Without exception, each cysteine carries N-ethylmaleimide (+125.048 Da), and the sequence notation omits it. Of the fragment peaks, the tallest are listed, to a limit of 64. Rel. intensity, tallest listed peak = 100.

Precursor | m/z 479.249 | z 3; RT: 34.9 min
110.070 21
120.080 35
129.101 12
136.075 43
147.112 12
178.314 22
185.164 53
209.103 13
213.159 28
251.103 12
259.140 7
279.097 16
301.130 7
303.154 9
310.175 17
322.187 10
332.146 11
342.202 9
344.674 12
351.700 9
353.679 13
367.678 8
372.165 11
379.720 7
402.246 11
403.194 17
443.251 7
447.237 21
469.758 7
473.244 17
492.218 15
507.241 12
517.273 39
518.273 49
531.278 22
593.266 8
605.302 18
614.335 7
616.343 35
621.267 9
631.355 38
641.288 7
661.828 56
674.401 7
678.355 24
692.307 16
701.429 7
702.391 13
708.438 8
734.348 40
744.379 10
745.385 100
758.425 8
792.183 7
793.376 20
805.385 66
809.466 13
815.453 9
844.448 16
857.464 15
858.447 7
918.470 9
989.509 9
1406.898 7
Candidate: LGRYDEALAHYK (almost certain)
Modified residues: none | Elemental formula: C65H98N18O19 | Calculated monoisotopic mass: 1434.7256 Da | Explained intensity: 44% | Bonds covered: 8 of 11 | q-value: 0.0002
Peak annotations: 110.070 (Imm-H), 129.101 (y1-H2O), 136.075 (Imm-Y), 147.112 (y1), 303.154 (b5++), 310.175 (y2), 322.187 (internal LAH), 351.700 (y6++), 367.678 (b6++), 372.165 (internal AHY), 403.194 (b7++), 447.237 (y3), 473.244 (precursor-H2O+++), 492.218 (internal GRYD), 518.273 (y4), 605.302 (b5), 614.335 (y5-NH3), 631.355 (y5), 661.828 (y11++), 702.391 (y6), 734.348 (b6), 805.385 (b7), 918.470 (b8), 989.509 (b9)

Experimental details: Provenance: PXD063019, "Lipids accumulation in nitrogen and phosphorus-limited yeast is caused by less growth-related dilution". The study's record names Yarrowia lipolytica and Rhodotorula toruloides. Sample conditions: strain: IFO0880; material: cells; method: label-free data-dependent acquisition, Orbitrap Fusion Lumos. Digestion: trypsin. Fragmentation type: HCD.